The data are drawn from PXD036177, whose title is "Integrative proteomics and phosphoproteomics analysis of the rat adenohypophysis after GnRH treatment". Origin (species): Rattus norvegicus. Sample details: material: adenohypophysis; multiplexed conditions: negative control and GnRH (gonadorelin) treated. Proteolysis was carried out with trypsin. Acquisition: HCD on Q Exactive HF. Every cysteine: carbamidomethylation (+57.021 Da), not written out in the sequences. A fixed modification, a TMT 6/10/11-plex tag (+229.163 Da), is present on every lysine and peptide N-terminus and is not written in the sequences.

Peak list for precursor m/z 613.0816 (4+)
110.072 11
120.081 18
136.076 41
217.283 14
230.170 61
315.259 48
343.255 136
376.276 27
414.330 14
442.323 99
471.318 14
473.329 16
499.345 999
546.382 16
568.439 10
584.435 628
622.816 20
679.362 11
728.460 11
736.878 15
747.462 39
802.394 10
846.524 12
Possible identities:
  AAVLYVMDLSEQCGHGLK (90%)
Mods: only the fixed ones; Chemical formula: C102[13C]8H179N25[15N]2O31S2; Theoretical neutral mass: 2448.2911 Da; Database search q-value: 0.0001; Precursor neutral mass: 2448.297 Da; Order taken from the database: A1-V3, L4-Y5, S10-H15, G16-L17
Peak identities: 110.07 -> imm. H; 136.08 -> imm. Y; 230.17 -> tag ion; 376.28 -> y1; 471.32 -> b3; 546.38 -> y3; 622.82 -> y9 2+; 679.36 -> y10 2+; 736.88 -> y11 2+; 747.46 -> b5; 802.39 -> y12 2+; 846.52 -> b6